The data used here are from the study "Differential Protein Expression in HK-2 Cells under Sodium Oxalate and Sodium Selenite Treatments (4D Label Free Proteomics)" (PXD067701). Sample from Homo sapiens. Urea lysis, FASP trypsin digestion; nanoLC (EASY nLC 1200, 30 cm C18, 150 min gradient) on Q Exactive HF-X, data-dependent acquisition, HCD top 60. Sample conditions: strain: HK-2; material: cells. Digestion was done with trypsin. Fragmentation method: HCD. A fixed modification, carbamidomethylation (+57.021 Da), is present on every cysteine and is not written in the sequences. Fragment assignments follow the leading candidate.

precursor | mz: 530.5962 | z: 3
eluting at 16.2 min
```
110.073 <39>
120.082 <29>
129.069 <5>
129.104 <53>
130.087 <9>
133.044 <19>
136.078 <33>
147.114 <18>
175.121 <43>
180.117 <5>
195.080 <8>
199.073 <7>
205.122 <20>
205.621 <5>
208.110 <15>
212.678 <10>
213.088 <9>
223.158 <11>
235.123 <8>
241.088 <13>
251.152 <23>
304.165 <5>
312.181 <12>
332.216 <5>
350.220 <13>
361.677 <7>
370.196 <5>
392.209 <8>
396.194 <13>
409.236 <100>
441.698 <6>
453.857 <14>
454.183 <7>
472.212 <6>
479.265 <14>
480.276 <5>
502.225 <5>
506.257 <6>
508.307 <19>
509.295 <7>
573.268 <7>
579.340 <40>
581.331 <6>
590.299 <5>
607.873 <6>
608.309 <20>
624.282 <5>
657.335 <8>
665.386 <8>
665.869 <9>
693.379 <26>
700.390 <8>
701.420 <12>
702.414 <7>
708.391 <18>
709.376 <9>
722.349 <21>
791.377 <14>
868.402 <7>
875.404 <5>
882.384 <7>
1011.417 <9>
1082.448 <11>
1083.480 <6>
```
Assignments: 110.073: imm. H, 133.044: imm. C(cam), 175.121: y1, 205.122: y3(2+), 205.621: y3(2+)+i, 223.158: a2, 235.123: internal-PH, 251.152: b2, 312.181: y2, 332.216: b3-18, 350.220: b3, 361.677: b6(2+), 392.209: y3-17, 409.236: y3, 441.698: b7(2+), 479.265: b4, 508.307: y4, 579.340: y5, 590.299: b5-18, 608.309: b5, 708.391: y6, 722.349: b6, 868.402: y7, 882.384: b7, 1011.417: b8, 1082.448: b9
Proposed peptides:
* HLVEENCEAVPHR, probability 0.99
Modified residues: only the fixed ones; Formula: C66H104N22O22S; Calculated monoisotopic mass: 1588.7416 Da; Bond coverage: 11 of 12; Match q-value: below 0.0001; From protein: Protein arginine N-methyltransferase 7 (PRMT7, Q9NVM4); Order taken from the database: H1-L2